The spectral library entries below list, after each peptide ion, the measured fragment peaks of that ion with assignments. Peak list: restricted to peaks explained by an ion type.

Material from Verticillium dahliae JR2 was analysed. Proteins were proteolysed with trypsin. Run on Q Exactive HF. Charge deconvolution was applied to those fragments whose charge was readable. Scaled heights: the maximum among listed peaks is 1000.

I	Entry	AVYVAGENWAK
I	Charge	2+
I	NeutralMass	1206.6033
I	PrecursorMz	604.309
#m/z (Th)  Int.  annotation
84.045  76  immonium E-H2O
84.081  74  immonium K-NH3
102.055  68  immonium E
129.102  158  y1-H2O
130.086  33  y1-NH3
136.076  1000  immonium Y
143.118  563  a2
147.113  132  y1
171.113  338  b2
200.139  34  y2-H2O
201.123  62  y2-NH3
218.148  76  y2
235.144  411  internal VY-CO
263.139  204  internal VY
334.176  366  b3
404.228  66  y3
518.269  85  y4
704.338  243  y6
775.374  597  y7
874.443  199  y8
1037.501  166  y9
Assignment confidence: 99%

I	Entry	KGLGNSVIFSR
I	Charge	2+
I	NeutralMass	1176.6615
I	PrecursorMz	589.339
#m/z (Th)  Int.  annotation
84.081  308  immonium K-NH3
86.097  40  immonium L/I
101.108  37  a1
158.093  16  y1-NH3
169.097  20  b2-NH3
175.119  79  y1
186.124  46  b2
245.125  12  y2-NH3
262.152  41  y2
271.213  12  a3
281.196  16  b3-H2O
299.208  17  b3
356.230  17  b4
392.195  12  y3-NH3
409.220  58  y3
453.248  18  b5-NH3
522.309  71  y4
621.370  23  y5
656.371  13  b7
708.400  68  y6
822.448  51  y7
862.446  11  y8-NH3
879.470  211  y8
992.558  94  y9
1049.577  343  y10
1177.670  1000  precursor
Assignment confidence: 99%

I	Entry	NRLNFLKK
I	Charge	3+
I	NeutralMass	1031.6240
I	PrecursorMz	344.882
#m/z (Th)  Int.  annotation
84.081  568  immonium K-NH3
86.097  759  immonium L/I
87.056  282  a1
101.108  26  immonium K
112.087  17  immonium R-NH3
120.081  1000  immonium F
129.102  900  y1-H2O
130.086  172  y1-NH3
147.113  317  y1
228.133  26  internal LN
242.186  107  internal LK
249.642  28  b4^2
254.125  301  b2-NH3
257.197  100  y2-H2O
258.181  92  y2-NH3
268.183  28  y4^2
271.150  413  b2
275.208  233  y2
325.201  26  y5^2
339.208  28  precursor-NH3^3
356.240  64  a3
367.208  27  b3-NH3
384.234  215  b3
388.292  178  y3
470.285  65  a4
481.248  26  b4-NH3
498.278  459  b4
535.361  97  y4
628.324  23  b5-NH3
645.345  99  b5
Assignment confidence: 99%